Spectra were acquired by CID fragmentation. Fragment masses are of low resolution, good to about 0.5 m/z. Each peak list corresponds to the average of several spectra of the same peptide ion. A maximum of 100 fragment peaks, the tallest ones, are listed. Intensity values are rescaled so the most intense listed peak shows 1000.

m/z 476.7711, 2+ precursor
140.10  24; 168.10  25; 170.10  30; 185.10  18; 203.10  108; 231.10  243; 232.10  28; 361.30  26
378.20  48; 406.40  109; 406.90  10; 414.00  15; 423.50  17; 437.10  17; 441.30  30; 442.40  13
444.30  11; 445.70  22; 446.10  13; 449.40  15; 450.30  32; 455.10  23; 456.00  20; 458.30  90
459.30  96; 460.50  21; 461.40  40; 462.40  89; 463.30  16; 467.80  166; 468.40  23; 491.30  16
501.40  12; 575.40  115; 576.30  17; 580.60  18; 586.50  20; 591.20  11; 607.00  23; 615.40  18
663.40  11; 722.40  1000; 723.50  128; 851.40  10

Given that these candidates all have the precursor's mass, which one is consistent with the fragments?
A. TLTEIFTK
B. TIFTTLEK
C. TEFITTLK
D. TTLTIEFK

C
In terms of matched b and y ions, the counts are 2 for A, 3 for B, 8 for C and 3 for D.

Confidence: 99%
Assignments:
- 361.30: y3 +TLK
- 462.40: y4 +T
- 575.40: y5 +I
- 722.40: y6 +F
- 231.10: b2 +TE
- 378.20: b3 +F
- 491.30: b4 +I
- 203.10: a2
- 467.80: prec-H2O 2+
- 576.30: y5 M+1
- 723.50: y6 M+1